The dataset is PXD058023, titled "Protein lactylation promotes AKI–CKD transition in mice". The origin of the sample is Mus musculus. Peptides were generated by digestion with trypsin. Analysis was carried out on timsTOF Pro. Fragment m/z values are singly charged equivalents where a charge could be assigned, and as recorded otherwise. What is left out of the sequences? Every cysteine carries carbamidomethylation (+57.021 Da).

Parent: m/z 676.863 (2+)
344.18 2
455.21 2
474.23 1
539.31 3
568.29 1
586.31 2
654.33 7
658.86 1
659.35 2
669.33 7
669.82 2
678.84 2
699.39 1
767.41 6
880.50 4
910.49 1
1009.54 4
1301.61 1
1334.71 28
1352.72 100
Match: EK(hib)EILDHLNR
Assignment confidence: very likely, 85%
Alternative assignments: other [long shot, 15%]
Modified residues: hydroxyisobutyrylation on K2; Formula: C58H97N17O20; From protein: Pleckstrin homology-like domain family B member 2 (Phldb2, Q8K1N2); Protein positions: 639-648; Precursor neutral mass: 1351.711 Da; Stretches of unproven order: E1-K2, H7-R10
Assignments: 344.18 b2, 455.21 b3-18, 539.31 y4, 568.29 b4-18, 586.31 b4, 654.33 y5, 699.39 b5, 767.41 y6, 880.50 y7, 1009.54 y8, 1352.72 prec